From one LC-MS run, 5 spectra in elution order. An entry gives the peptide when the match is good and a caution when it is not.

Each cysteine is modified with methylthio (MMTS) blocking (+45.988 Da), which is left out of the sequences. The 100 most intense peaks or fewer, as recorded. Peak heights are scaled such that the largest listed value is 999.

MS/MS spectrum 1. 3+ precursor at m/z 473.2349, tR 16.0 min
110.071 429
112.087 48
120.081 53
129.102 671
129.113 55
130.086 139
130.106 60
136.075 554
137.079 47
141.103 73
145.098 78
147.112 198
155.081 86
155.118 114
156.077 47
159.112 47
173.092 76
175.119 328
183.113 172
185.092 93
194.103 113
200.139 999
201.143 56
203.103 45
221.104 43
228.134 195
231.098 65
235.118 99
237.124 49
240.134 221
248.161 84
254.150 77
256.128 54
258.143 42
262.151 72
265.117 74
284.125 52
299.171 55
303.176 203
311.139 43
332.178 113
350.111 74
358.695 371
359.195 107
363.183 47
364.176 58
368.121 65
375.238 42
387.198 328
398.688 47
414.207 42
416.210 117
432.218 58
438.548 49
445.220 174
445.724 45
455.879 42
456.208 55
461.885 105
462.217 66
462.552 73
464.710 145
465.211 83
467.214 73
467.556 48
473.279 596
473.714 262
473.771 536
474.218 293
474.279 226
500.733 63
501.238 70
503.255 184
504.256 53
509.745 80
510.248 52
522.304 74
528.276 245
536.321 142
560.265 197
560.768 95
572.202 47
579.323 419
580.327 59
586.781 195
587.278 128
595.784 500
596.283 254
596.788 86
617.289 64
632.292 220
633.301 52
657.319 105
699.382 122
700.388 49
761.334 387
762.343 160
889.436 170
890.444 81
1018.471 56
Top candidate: not identified
Precursor neutral mass: 1416.683 Da

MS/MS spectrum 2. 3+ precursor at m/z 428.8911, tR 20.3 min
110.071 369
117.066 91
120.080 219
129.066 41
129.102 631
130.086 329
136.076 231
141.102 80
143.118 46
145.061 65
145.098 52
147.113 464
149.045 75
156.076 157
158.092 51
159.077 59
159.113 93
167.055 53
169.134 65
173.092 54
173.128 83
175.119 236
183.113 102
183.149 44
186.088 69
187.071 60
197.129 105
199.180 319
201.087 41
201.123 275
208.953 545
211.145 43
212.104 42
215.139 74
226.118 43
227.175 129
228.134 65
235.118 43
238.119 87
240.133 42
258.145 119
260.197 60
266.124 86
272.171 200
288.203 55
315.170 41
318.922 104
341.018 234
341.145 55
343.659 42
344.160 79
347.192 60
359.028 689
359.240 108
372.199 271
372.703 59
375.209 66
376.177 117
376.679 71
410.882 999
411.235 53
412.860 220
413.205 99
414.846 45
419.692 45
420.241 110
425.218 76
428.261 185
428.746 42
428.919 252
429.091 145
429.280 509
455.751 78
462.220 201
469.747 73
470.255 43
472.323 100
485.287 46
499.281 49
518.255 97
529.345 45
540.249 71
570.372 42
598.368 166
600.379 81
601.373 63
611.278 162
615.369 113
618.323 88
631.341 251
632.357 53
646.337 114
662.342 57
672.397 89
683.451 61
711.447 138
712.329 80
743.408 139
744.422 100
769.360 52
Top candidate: not identified
Precursor neutral mass: 1283.651 Da

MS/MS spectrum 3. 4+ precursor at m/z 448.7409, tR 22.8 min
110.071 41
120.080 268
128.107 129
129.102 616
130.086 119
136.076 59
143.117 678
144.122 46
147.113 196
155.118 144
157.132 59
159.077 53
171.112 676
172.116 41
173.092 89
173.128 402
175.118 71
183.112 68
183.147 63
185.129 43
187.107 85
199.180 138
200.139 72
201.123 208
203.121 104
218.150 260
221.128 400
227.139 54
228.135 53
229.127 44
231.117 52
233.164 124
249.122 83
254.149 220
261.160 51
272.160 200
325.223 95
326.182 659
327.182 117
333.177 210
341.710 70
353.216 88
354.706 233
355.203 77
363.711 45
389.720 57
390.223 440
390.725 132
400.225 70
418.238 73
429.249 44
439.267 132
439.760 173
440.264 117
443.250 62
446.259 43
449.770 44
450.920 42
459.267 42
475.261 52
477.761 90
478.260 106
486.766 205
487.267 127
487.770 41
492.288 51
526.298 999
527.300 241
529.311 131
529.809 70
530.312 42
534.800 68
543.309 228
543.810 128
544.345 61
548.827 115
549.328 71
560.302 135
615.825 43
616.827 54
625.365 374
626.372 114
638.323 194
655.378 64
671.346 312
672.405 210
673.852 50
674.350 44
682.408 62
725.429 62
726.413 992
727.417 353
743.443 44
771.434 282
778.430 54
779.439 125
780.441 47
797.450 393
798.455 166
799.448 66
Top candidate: KENFRPISLM[Oxidation]NIDAK
Estimated confidence: 99%
Share of listed intensity explained: 21%
Backbone bonds with an ion: 8 of 14
Precursor neutral mass: 1790.934 Da
Interpreted peaks:
120.08 Imm-F
129.10 y1-H2O+
130.09 y1-NH3+
147.11 y1+
200.14 y2-H2O+
201.12 y2-NH3+
218.15 y2+
333.18 y3+
443.25 b7++
446.26 y4+
477.76 b8-H2O++
478.26 b8-H2O++ M+1
486.77 b8++
487.27 b8++ M+1
487.77 b8++ M+2
534.80 b9-NH3++
543.31 b9++
543.81 b9++ M+1
560.30 y5+
616.83 b10++
673.85 b11++
674.35 b11++ M+1

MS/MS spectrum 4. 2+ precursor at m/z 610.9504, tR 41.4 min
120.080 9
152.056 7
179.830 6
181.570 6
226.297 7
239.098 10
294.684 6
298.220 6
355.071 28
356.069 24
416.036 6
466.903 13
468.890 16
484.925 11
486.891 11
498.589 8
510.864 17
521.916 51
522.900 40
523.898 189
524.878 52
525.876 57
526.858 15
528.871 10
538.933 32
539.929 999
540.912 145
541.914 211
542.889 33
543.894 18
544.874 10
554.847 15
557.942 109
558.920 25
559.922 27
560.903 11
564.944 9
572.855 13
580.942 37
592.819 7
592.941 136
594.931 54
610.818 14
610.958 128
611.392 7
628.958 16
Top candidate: none found
Precursor neutral mass: 1219.886 Da

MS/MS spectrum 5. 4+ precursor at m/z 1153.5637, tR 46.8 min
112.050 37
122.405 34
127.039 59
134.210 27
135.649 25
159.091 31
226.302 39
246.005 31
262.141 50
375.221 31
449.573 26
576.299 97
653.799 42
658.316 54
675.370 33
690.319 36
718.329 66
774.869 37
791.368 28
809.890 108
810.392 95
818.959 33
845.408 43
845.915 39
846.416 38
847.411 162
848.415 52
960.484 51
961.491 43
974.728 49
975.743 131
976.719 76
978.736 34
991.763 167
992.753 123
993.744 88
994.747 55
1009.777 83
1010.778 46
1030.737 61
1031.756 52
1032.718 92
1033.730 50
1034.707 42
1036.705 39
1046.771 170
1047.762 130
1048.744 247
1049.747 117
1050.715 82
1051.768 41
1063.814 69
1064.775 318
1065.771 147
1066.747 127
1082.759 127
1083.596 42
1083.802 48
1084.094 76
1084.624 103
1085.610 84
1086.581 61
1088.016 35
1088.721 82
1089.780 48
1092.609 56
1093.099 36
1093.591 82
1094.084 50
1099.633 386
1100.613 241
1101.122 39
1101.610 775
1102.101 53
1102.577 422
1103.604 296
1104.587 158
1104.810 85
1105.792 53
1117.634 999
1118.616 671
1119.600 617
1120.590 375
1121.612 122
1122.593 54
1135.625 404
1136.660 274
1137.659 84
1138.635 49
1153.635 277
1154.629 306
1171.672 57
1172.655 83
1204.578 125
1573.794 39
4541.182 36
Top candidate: no reliable match
Precursor neutral mass: 4610.226 Da

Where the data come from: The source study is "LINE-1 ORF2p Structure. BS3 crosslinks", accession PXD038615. Derived from Homo sapiens. Recombinant full-length ORF2p (expressed in Sf9 insect cells) cross-linked with BS3, digested, analysed by LC-MS/MS on an Orbitrap Exploris 480 for cross-link identification. The sample: material: purified full-length ORF2p protein; treatment: BS3 cross-linker. Digestion protease: trypsin. MS2 spectra: HCD, acquired on Orbitrap Exploris 480.